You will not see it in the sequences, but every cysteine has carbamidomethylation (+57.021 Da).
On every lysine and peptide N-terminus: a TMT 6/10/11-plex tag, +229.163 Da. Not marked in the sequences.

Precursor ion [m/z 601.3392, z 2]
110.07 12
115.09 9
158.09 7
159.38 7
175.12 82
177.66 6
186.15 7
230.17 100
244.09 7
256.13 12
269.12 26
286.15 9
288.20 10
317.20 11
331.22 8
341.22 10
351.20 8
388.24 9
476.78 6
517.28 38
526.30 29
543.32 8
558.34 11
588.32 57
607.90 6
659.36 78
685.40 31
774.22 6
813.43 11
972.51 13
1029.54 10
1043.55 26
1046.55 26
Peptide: SAEAAPGTIR - 0.99
Modifications: only the fixed ones; Precursor error: -2.2 ppm; Explained intensity: 69%; Cleavages seen: 8 of 9; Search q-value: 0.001; From protein: Nucleoside diphosphate kinase, mitochondrial (NME4, O00746); Specificity: one end was not made by the enzyme
Explained peaks:
  158.09 y1-NH3
  175.12 y1
  230.17 intact tag
  256.13 int. PGT
  288.20 y2
  317.20 b1
  388.24 b2
  517.28 b3
  526.30 y5-NH3
  543.32 y5
  588.32 b4
  659.36 b5
  685.40 y7
  813.43 b7

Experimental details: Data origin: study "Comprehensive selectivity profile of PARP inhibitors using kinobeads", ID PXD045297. The analysed material came from Homo sapiens. The peptides result from digestion with trypsin.